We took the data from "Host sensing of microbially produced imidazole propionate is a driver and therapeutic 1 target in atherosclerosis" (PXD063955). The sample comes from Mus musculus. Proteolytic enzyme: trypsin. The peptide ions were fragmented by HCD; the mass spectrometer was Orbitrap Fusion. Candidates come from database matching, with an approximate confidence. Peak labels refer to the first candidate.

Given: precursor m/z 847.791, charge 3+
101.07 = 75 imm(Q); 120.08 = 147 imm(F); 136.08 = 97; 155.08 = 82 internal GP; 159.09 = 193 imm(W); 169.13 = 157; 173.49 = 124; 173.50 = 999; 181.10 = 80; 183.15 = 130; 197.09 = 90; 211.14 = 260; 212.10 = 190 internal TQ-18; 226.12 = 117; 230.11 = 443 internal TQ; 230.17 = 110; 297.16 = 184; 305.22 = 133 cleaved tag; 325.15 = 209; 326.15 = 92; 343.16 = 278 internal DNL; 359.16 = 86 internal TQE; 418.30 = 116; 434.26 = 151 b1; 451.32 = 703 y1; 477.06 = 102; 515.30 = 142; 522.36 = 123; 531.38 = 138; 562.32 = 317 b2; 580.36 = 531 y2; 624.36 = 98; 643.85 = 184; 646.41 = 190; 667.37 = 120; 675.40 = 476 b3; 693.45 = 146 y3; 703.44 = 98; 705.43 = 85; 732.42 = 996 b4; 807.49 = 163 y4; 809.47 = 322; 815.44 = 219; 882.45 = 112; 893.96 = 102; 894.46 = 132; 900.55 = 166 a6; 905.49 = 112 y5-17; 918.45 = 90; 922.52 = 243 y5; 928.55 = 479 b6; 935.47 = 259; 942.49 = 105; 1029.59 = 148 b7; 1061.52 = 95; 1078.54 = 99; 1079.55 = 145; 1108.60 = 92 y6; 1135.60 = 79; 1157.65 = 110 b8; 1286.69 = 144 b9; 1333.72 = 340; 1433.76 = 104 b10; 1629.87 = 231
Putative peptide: (tmtpro)-EQLGPVTQEFWDNLEK(tmtpro)
P(correct): 99%
Formula: C103[13C]14H179N23[15N]4O35
Share of listed intensity explained: 51%
Backbone bonds with an ion: 14 of 15
Organism: Bos taurus
Precursor neutral mass: 2540.351 Da
Order not fixed by the main ion series: P5-V6